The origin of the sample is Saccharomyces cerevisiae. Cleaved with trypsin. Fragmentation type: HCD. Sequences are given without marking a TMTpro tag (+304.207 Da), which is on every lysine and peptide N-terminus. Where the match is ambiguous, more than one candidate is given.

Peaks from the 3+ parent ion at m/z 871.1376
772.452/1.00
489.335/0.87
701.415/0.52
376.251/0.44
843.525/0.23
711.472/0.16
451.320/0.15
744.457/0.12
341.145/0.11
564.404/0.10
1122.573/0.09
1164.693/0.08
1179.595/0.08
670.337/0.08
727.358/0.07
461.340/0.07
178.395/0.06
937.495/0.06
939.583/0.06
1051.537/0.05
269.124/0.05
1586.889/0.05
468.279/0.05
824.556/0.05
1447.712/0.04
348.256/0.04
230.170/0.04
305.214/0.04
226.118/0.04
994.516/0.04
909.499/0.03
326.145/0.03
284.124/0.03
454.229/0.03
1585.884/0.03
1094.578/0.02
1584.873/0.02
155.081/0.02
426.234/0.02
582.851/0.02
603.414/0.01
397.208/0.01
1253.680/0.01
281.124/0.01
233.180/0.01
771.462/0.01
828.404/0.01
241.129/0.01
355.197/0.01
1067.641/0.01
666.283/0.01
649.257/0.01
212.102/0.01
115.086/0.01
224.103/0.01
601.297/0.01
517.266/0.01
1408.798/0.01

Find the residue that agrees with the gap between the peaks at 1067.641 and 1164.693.
Observed 97.052, residue mass 97.053, matched to proline (P).

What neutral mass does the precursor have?
(m/z − 1.00728) × 3 = 2610.391 Da.

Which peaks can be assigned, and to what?
451.320 → y1
564.404 → y2
711.472 → y3
824.556 → y4
939.583 → y5
1067.641 → y6
1164.693 → y7
582.851 → y7++
468.279 → b1
670.337 → b3
727.358 → b4
937.495 → b6
994.516 → b7
1051.537 → b8
1122.573 → b9
1179.595 → b10
1447.712 → b13
909.499 → a6
1094.578 → a9
212.102 → int. GPG
226.118 → int. AGP
269.124 → int. PGN
326.145 → int. GPGN
341.145 → int. PQD
454.229 → int. PQDI
601.297 → int. PQDIF
305.214 → cleaved tag

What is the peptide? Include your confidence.
YSDGPLGGAGPGNPQDIFIK
Estimated probability: 99%

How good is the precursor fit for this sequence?
The m/z calculates to 871.1386, so the error is -1.1 ppm.

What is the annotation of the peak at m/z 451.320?
That's y1 at m/z 451.320, in other words the last residue (K), charge 1+.

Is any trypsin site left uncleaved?
No missed sites.

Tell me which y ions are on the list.
y1, y2, y3, y4, y5, y6 and y7.